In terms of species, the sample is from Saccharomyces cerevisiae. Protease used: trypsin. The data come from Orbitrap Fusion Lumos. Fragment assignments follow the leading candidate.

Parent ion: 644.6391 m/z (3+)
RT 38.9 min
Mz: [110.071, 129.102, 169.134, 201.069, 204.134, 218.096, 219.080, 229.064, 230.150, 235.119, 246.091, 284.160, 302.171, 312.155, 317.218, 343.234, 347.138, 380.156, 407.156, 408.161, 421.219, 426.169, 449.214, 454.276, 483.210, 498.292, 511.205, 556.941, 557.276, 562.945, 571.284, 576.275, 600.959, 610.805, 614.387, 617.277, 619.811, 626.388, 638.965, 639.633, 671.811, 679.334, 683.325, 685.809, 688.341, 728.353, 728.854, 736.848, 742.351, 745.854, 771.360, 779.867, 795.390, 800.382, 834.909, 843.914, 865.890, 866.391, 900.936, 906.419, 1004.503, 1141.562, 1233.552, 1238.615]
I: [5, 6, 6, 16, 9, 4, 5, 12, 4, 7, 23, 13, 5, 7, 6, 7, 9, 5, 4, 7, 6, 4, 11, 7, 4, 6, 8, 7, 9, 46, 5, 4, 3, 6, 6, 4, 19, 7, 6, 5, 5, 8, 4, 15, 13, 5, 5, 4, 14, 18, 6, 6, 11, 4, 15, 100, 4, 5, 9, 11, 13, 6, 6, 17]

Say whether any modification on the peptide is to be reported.
No, none to report.

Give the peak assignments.
m/z 204.134: y2+
m/z 317.218: y3+
m/z 454.276: y4+
m/z 1004.503: y10+
m/z 1141.562: y11+
m/z 571.284: y11++
m/z 1238.615: y12+
m/z 619.811: y12++
m/z 688.341: y13++
m/z 745.854: y14++
m/z 795.390: y15++
m/z 843.914: y16++
m/z 562.945: y16+++
m/z 900.936: y17++
m/z 600.959: y17+++
m/z 246.091: b2+
m/z 129.102: y1-H2O+
m/z 736.848: y14-H2O++
m/z 834.909: y16-H2O++
m/z 229.064: b2-NH3+
m/z 218.096: a2+
m/z 638.965: p-NH3+++
m/z 235.119: internal HP
m/z 312.155: internal PVD
m/z 449.214: internal PVDH
m/z 683.325: internal PVDHPH
m/z 110.071: Imm-H

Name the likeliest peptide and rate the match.
MNPVDHPHGGGNHQHIGK
How sure: 99%